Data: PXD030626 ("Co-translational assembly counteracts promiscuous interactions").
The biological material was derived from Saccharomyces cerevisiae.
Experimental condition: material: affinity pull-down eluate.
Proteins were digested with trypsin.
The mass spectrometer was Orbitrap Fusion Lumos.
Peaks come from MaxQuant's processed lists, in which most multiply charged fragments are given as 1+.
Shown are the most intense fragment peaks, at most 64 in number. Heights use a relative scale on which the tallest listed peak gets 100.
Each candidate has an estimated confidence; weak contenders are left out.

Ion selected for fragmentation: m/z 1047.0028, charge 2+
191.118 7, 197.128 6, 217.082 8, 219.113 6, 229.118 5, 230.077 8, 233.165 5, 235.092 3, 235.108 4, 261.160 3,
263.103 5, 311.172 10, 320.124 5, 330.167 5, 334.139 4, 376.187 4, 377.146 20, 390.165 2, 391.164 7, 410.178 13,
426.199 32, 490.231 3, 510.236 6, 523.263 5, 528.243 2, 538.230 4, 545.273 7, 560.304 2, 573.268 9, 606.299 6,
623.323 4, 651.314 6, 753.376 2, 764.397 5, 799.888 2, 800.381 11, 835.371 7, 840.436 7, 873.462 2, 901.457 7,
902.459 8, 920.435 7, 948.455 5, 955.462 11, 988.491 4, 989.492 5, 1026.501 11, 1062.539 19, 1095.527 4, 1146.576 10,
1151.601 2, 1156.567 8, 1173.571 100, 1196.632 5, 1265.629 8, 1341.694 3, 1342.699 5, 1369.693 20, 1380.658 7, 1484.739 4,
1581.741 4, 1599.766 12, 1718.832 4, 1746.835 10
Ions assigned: b11 at 1173.571, internal-PVND at 426.199, b13 at 1369.693, internal-NDF at 377.146, internal-HSGQ at 410.178, internal-PVN at 311.172, internal-PVNDF at 573.268, y2-H2O at 217.082, b8+i at 902.459, b4 at 391.164, a2 at 191.118, y8 at 920.435, b8 at 901.457, a5 at 510.236, b6 at 651.314, b2 at 219.113, b7 at 764.397, b10^2 at 523.263, internal-DGF at 320.124, y3-H2O at 330.167, b5 at 538.230, b3 at 334.139, b15-NH3 at 1581.741, a6 at 623.323, b9 at 988.491, internal-DFI at 376.187, y2 at 235.092, a13 at 1341.694, internal-NDFI at 490.231, a8 at 873.462, b15^2 at 799.888
Proposed peptides:
- FADGFLIHSGQPVNDFIDT (high)
Modifications: none
Elemental formula: C96H137N23O30
Calculated mass: 2091.9902 Da
Error: +0.4 ppm
Share of listed intensity explained: 60%
Bonds covered: 13 of 18
Organism: Saccharomyces cerevisiae
Residues whose order the peaks leave open: F1-A2, P12-V13, N14-D15, F16-I17, D18-T19